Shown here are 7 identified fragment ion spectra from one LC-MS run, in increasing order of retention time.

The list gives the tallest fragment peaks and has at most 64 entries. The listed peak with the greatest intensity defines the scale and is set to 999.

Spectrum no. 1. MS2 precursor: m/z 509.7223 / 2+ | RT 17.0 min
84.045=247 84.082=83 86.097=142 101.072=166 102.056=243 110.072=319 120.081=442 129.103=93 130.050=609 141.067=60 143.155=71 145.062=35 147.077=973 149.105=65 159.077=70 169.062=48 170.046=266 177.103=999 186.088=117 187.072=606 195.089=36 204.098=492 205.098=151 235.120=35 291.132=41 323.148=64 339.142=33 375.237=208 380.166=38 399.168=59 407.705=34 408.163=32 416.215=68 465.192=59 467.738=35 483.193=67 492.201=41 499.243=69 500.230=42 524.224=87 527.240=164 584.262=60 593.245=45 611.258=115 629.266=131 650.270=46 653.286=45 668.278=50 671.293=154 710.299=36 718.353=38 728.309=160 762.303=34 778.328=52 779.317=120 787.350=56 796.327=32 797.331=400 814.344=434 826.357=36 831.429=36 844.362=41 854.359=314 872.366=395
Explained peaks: 147.077 y1 +Q, 204.098 y2 +G, 291.132 y3 +S, 492.201 y6 +GSG, 629.266 y7 +H, 814.344 y9 +GQ, 205.098 b2 +GF, 527.240 b5 +GQH, 584.262 b6 +G, 671.293 b7 +S, 728.309 b8 +G, 872.366 b10 +SG, 130.050 y1-NH3, 186.088 y2-H2O, 187.072 y2-NH3, 611.258 y7-H2O, 796.327 y9-H2O, 653.286 b7-H2O, 710.299 b8-H2O, 797.331 b9-H2O, 399.168 b9-H2O(2+), 854.359 b10-H2O, 177.103 a2, 499.243 a5, 145.062 internal-GS, 195.089 internal-HG, 323.148 internal-GQH, 339.142 internal-HGSG, 84.045 imm(Q-NH3), 101.072 imm(Q), 110.072 imm(H), 120.081 imm(F)
Suggested sequence: GFGQHGSGSGQ [0.99]
Modifications: none | Calculated mass: 1017.4264 Da | Mass error: +3.6 ppm | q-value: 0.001

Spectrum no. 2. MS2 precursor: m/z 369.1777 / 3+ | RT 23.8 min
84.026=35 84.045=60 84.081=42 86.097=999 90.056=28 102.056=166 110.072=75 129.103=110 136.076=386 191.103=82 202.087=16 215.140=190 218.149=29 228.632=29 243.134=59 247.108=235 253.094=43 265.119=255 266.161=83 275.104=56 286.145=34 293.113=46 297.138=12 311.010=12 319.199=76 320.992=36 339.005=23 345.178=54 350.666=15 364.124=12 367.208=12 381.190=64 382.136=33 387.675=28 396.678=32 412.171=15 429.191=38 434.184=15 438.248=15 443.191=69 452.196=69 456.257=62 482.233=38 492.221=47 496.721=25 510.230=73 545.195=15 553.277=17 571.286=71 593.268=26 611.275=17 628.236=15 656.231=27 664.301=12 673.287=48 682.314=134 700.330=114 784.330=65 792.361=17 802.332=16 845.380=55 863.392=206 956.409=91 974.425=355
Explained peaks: 90.056 y1 +A, 191.103 y2 +T, 319.199 y3 +K, 456.257 y4 +H, 228.632 y4(2+), 571.286 y5 +D, 286.145 y5(2+), 700.330 y6 +E, 350.666 y6(2+), 863.392 y7 +Y, 496.721 y8(2+) +E, 243.134 b2 +LE, 438.248 y4-H2O, 553.277 y5-H2O, 682.314 y6-H2O, 845.380 y7-H2O, 974.425 y8-H2O, 215.140 a2, 253.094 internal-DH, 265.119 internal-EY-CO, 266.161 internal-HK, 275.104 internal-EY-H2O, 293.113 internal-EY, 364.124 internal-EDH-H2O, 367.208 internal-HKT, 381.190 internal-DHK, 382.136 internal-EDH, 510.230 internal-EDHK, 84.045 imm(E-H2O), 84.081 imm(K-NH3), 86.097 imm(L/I), 102.056 imm(E), 110.072 imm(H), 136.076 imm(Y)
Suggested sequence: LEYEDHKTA [0.99]
Modifications: none | Calculated mass: 1104.5088 Da | Mass error: +2.3 ppm | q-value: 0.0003

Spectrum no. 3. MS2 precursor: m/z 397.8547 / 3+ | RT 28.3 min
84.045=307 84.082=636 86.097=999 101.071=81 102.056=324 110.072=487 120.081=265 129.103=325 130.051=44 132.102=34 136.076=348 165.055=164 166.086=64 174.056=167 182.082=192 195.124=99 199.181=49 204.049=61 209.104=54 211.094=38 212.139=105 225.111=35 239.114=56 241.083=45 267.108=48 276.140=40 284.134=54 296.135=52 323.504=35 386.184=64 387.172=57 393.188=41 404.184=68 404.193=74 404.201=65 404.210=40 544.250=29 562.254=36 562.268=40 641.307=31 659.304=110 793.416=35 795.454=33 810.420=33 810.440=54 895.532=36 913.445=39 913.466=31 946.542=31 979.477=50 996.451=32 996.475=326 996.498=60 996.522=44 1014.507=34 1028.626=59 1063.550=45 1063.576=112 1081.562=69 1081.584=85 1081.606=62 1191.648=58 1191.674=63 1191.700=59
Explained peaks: 166.086 y1 +F, 562.268 y5, 659.304 y6 +P, 276.140 b2 +KM[Oxidation], 404.193 b3 +Q, 544.250 y5-H2O, 641.307 y6-H2O, 212.139 b2-CH4SO, 386.184 b3-H2O, 387.172 b3-NH3, 84.045 imm(E-H2O), 84.082 imm(K-NH3), 101.071 imm(Q), 102.056 imm(E), 110.072 imm(H), 120.081 imm(F)
Suggested sequence: KM[Oxidation]QEPSAHTF [0.99]
Modifications: oxidation on M2 | Calculated mass: 1190.5390 Da | Mass error: +2.7 ppm | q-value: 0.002

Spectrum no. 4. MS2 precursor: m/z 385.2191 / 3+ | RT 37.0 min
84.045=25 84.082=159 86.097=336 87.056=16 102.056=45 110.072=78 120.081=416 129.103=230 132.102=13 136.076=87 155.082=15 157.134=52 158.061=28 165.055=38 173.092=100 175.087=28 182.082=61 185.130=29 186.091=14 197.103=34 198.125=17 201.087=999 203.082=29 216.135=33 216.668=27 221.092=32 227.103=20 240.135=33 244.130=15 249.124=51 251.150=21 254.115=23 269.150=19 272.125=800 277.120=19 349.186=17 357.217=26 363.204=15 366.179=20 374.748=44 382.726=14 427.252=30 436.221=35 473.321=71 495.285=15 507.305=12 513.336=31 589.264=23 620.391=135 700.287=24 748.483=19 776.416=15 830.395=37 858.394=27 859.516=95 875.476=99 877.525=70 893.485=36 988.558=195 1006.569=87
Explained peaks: 132.102 y1 +I, 473.321 y4 +GKR, 620.391 y5 +F, 748.483 y6 +K, 374.748 y6(2+), 877.525 y7 +E, 1006.569 y8 +E, 277.120 b2 +FE, 859.516 y7-H2O, 988.558 y8-H2O, 249.124 a2, 84.045 imm(E-H2O), 84.082 imm(K-NH3), 86.097 imm(L/I), 102.056 imm(E), 120.081 imm(F)
Suggested sequence: FEEKFGKRI [0.99]
Modifications: none | Calculated mass: 1152.6291 Da | Mass error: +5.5 ppm | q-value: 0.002

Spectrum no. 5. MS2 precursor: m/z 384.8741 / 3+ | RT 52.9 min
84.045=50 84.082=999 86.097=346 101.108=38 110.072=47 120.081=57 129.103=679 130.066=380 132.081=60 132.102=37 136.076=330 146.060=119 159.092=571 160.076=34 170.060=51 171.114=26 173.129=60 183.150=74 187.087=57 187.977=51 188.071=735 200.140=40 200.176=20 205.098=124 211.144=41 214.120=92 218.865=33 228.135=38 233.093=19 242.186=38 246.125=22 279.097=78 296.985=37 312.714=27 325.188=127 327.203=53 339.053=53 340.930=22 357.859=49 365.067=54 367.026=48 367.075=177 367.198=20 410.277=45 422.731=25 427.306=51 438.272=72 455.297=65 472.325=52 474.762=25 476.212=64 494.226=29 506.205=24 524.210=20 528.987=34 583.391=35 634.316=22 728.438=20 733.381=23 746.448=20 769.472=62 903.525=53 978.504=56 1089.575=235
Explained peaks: 205.098 y1 +W, 455.297 b4, 583.391 b5 +K, 746.448 b6 +Y, 474.762 b8(2+) +DS, 187.087 y1-H2O, 211.144 b2-NH3, 325.188 b3-NH3, 438.272 b4-NH3, 728.438 b6-H2O, 422.731 b7-NH3(2+), 101.108 a1, 200.176 a2, 427.306 a4, 327.203 internal-VNL, 494.226 internal-KYDS, 84.082 imm(K-NH3), 86.097 imm(L/I), 136.076 imm(Y), 159.092 imm(W)
Suggested sequence: KVNLKYDSW [0.99]
Modifications: none | Calculated mass: 1151.5975 Da | Mass error: +2.6 ppm | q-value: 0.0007

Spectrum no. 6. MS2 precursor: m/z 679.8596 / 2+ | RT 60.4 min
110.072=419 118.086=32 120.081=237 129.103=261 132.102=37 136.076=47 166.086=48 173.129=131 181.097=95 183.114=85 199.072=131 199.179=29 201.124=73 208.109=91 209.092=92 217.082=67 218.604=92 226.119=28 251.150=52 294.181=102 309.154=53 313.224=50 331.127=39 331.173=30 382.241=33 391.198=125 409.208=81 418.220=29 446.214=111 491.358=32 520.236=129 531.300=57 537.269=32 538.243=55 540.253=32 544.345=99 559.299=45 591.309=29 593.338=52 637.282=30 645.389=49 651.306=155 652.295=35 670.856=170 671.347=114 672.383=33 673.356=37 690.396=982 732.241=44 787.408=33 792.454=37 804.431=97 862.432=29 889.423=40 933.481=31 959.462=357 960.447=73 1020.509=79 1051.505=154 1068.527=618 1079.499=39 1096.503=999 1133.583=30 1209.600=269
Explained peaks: 132.102 y1 +L, 382.241 y3 +HI, 593.338 y5 +PN, 690.396 y6 +P, 804.431 y7 +N, 933.481 y8 +E, 1020.509 y9 +S, 1133.583 y10 +L, 226.119 b2 +QP, 673.356 y6-NH3, 787.408 y7-NH3, 208.109 b2-H2O, 209.092 b2-NH3, 409.208 b4-NH3, 537.269 b5-H2O, 538.243 b5-NH3, 651.306 b6-H2O, 652.295 b6-NH3, 959.462 b9-H2O, 960.447 b9-NH3, 1096.503 b10-H2O, 1209.600 b11-H2O, 670.856 precursor-H2O(2+), 671.347 precursor-NH3(2+), 173.129 internal-LS-CO, 183.114 internal-LS-H2O, 199.072 internal-SE-H2O, 201.124 internal-LS, 217.082 internal-SE, 251.150 internal-HI, 309.154 internal-NPP, 446.214 internal-PPNH, 559.299 internal-PPNHI, 110.072 imm(H)
Suggested sequence: QPLSENPPNHIL [0.99]
Modifications: none | Calculated mass: 1357.6990 Da | Mass error: +4.1 ppm | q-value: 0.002

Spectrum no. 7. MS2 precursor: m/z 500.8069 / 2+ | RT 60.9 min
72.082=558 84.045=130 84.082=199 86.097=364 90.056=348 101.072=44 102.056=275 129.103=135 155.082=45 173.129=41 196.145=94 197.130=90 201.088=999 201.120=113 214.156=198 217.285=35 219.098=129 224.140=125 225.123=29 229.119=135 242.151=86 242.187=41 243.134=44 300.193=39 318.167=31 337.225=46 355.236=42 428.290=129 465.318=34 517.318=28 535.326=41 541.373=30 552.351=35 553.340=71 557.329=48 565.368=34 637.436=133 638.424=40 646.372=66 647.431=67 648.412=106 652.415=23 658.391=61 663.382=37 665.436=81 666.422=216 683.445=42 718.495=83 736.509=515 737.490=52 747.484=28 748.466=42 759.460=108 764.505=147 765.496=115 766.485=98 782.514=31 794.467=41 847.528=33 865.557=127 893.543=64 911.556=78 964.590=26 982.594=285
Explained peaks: 90.056 y1 +A, 219.098 y2 +E, 318.167 y3 +V, 646.372 y6 +KSI, 759.460 y7 +I, 242.151 b2 +QL, 355.236 b3 +I, 683.445 b6 +KSI, 782.514 b7 +V, 911.556 b8 +E, 201.088 y2-H2O, 224.140 b2-H2O, 225.123 b2-NH3, 337.225 b3-H2O, 465.318 b4-H2O, 552.351 b5-H2O, 553.340 b5-NH3, 665.436 b6-H2O, 666.422 b6-NH3, 764.505 b7-H2O, 765.496 b7-NH3, 893.543 b8-H2O, 101.072 a1, 214.156 a2, 229.119 internal-VE, 242.187 internal-IK, 300.193 internal-SIV, 428.290 internal-KSIV, 72.082 imm(V), 84.045 imm(E-H2O), 84.082 imm(K-NH3), 86.097 imm(L/I), 102.056 imm(E)
Suggested sequence: QLIKSIVEA [0.99]
Modifications: none | Calculated mass: 999.5964 Da | Mass error: +2.8 ppm | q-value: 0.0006

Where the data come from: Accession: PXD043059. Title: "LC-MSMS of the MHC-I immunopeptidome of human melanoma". Species of origin: Homo sapiens. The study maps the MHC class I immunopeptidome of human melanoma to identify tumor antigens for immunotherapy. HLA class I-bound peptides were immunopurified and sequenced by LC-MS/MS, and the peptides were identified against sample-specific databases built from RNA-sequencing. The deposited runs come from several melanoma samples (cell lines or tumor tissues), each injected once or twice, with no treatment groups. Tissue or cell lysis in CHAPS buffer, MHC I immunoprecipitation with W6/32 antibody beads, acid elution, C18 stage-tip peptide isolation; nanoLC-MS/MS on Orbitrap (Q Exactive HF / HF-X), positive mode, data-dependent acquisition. Experimental condition: extract: MHC class I immunoprecipitated peptides. Take into account that no protease digestion was applied to these peptides.